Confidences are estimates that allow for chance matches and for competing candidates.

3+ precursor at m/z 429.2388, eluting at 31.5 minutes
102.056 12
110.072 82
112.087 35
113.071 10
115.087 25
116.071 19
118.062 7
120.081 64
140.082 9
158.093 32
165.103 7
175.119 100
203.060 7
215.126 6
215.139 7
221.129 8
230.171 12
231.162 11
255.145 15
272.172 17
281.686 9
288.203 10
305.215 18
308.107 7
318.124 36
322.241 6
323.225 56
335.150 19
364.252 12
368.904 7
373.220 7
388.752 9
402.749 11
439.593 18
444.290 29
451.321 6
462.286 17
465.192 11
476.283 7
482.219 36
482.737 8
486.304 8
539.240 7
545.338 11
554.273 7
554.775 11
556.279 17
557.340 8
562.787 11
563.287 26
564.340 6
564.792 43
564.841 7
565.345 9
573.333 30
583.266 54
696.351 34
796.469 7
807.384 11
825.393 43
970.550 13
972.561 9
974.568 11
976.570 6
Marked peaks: 175.12: y1; 335.15: y2; 482.22: y3; 583.27: y4; 696.35: y5; 825.39: y6; 231.16: b1++; 402.75: b4++; 476.28: b5++; 158.09: y1-NH3; 318.12: y2-NH3; 465.19: y3-NH3; 807.38: y6-H2O; 573.33: b2-NH3; 215.14: int(LT); 308.11: int(FC(cam)); 102.06: Imm-E; 112.09: Imm-R-NH3; 120.08: Imm-F; 305.22: whole tag
Best candidate: (tmtpro)-RELTFC(cam)R (confident, 99%)
Chemical formula: C49[13C]7H93N15[15N]2O15S
Monoisotopic mass: 1284.6933 Da
Matched intensity: 48%
Backbone bonds with an ion: 6 of 6
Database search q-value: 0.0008
Protein match: Cytosolic Fe-S cluster assembly factor NUBP2 (NUBP2, Q9Y5Y2)
Residues: 172-178
Protein's organism: Homo sapiens

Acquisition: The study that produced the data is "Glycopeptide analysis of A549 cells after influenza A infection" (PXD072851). Experimental condition: organism: Homo sapiens; influenza A virus; strain: A549; material: cells; fraction: F14. The digesting enzyme was trypsin. Fragmentation type: HCD.